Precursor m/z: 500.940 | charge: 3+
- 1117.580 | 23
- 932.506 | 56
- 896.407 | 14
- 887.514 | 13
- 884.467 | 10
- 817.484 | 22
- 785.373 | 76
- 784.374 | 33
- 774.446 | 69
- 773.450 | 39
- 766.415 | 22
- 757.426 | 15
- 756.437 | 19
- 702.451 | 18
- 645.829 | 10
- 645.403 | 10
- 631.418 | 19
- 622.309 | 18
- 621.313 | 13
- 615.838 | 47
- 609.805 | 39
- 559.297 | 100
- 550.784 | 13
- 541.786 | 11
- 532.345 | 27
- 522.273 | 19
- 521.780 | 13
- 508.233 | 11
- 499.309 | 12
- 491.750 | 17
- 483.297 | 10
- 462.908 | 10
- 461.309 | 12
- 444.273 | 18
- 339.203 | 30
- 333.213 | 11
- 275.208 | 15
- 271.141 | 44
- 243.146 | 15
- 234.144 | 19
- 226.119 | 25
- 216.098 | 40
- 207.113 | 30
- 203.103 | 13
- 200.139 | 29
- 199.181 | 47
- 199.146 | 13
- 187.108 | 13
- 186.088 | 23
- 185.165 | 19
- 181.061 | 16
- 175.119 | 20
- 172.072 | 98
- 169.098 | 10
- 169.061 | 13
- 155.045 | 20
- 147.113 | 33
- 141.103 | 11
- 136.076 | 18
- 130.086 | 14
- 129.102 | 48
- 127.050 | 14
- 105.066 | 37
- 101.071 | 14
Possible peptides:
1. GNVIGQDDAVAKVSK	0.99
Modified residues: none | Elemental formula: C63H109N19O23 | Explained intensity: 43% | Backbone bonds with an ion: 12 of 14 | Protein match: ATPase AAA-2 domain protein (Celly_2413, F0RHG4) | Measured neutral mass: 1499.798 Da | Stretches of unproven order: G1-N2, G5-Q6
Ion assignments: imm Q at 101.071; y(1)-18 at 129.102; y(1)-17 at 130.086; y(1) at 147.113; b(2)-17 at 155.045; b(2) at 172.072; y(2) at 234.144; a(3) at 243.146; b(3) at 271.141; y(3) at 333.213; y(4) at 461.309; y(10)-18^2 at 521.780; y(10)-17^2 at 522.273; y(5) at 532.345; y(11)-17^2 at 550.784; y(11)^2 at 559.297; y(12)^2 at 615.838; y(6) at 631.418; y(7) at 702.451; y(8) at 817.484; y(9) at 932.506; y(11) at 1117.580

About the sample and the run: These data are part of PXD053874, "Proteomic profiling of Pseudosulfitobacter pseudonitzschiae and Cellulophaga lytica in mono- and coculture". The study's record names Cellulophaga lytica and Pseudosulfitobacter pseudonitzschiae. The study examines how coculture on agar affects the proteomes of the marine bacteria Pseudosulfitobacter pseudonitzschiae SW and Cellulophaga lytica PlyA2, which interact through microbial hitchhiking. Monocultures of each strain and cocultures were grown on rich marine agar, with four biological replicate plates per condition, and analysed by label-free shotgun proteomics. Experimental condition: material: cells from agar colonies; medium: RMAR agar (1.2% agar). The digesting enzyme was trypsin. MS/MS on Orbitrap Exploris 480, fragmentation by HCD.